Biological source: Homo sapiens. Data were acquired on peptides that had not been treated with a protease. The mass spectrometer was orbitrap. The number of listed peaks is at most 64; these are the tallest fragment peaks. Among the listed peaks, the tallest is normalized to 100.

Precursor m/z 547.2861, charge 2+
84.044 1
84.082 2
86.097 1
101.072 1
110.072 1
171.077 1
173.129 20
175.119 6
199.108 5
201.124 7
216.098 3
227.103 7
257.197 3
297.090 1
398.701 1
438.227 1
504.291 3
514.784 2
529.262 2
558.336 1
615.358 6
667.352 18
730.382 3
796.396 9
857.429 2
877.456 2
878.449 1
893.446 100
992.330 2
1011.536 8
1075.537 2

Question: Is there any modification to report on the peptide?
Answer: Nope.

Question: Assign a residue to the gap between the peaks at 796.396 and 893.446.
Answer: Delta = 97.050; match: proline (P) (residue mass 97.053).

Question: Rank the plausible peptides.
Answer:
* TVPEYSNKR (confidence 99%)

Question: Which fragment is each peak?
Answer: 84.04 [imm E-H2O], 84.08 [imm K-NH3], 173.13 [a2], 175.12 [y1], 199.11 [int(PE-CO)], 201.12 [b2], 227.10 [int(PE)], 398.70 [y6(2+)], 438.23 [y7-H2O(2+)], 504.29 [y4], 667.35 [y5], 796.40 [y6], 893.45 [y7]
Likely interfering peptide: TNFDGPSAKR, 2+, precursor 546.78. Ions: 216.10 [b2], 558.34 [y5], 615.36 [y6], 730.38 [y7], 877.46 [y8]